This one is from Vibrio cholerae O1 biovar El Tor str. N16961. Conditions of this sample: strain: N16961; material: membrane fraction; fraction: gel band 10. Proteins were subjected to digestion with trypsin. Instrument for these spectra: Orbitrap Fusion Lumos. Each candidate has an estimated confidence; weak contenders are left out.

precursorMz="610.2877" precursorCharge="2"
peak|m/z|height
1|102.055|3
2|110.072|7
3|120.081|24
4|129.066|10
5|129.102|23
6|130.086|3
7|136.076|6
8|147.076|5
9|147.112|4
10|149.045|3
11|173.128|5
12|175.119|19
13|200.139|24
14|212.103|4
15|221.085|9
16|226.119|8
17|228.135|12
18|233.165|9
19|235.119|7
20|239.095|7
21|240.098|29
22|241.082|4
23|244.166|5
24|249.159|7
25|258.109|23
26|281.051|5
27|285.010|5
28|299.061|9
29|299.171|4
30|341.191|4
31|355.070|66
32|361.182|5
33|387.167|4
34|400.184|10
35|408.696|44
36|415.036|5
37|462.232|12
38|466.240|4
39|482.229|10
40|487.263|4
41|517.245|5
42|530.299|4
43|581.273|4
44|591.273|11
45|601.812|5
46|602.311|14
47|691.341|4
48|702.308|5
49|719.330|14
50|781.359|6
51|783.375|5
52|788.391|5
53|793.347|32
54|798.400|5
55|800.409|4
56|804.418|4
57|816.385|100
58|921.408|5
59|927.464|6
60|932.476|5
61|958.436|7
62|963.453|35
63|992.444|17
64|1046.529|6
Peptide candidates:
- NIAQPDDYQR (confidence 99%)
Modifications: none | Calculated monoisotopic mass: 1218.5629 Da | Matched intensity: 17% | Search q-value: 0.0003 | Protein match: Porin domain-containing protein (VC_2456, Q9KPB7) | Position in protein: 71-80 | Protein's organism: Vibrio cholerae | Neutral mass: 1218.561 Da | Order not fixed by the main ion series: N1-I2, P5-D6, Y8-Q9
Assigned peaks: 793.35 [y6], 200.14 [a2], 175.12 [y1], 992.44 [y8], 228.14 [b2], 136.08 [immonium Y], 921.41 [y7], 299.17 [b3], 466.24 [y3], 581.27 [y4]
Looks chimeric with: EQFPQETADR, 2+, precursor 610.78. Ions: 258.11 [b2], 361.18 [y3], 462.23 [y4], 591.27 [y5], 719.33 [y6], 816.39 [y7], 963.45 [y8]